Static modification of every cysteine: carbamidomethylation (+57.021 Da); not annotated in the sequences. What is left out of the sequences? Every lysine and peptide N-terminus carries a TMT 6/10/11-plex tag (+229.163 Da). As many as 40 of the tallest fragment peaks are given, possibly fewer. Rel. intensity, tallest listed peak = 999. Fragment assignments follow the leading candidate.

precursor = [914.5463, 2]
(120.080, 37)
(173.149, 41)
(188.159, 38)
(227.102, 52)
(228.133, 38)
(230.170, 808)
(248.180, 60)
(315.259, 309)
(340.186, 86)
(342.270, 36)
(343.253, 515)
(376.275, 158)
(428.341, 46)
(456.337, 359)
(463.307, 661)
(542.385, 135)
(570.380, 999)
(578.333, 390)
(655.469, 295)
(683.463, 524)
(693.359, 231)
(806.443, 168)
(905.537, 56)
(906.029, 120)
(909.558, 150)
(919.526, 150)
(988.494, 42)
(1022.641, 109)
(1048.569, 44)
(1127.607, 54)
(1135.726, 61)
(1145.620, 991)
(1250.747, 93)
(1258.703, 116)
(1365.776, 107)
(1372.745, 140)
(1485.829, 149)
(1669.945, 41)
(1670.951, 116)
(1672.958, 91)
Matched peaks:
ion	m/z
y1 +K	376.275
y2 +S	463.307
y3 +D	578.333
y4 +D	693.359
y5 +I	806.443
y6 +L	919.526
y7 +E	1048.569
y8 +P	1145.620
y9 +L	1258.703
y10 +N	1372.745
y11 +L	1485.829
b1 +I	343.253
b2 +L	456.337
b3 +N	570.380
b4 +L	683.463
b6 +PE	909.558
b7 +L	1022.641
b8 +I	1135.726
b9 +D	1250.747
b10 +D	1365.776
y8-H2O	1127.607
a1	315.259
a2	428.341
a3	542.385
a4	655.469
prec-H2O 2+	905.537
prec-NH3 2+	906.029
int(PE)	227.102
int(LN)	228.133
int(LPE)	340.186
intact tag	230.170
Putative peptide: ILNLPELIDDSK
P(correct): 99%
PTMs: only the fixed ones | Molecular formula: C77[13C]8H144N16[15N]2O25 | Monoisotopic mass: 1827.0759 Da | Share of listed intensity explained: 94% | Protein: Succinyl-CoA:glutarate-CoA transferase (SUGCT, A0ABI7XEL0) | Protein's organism: Felis catus | Observed mass: 1827.078 Da | Order not shown by the fragments: none

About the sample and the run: The sample under study is from Felis catus. The protease here was trypsin. Mass spectrometer: Orbitrap Fusion Lumos.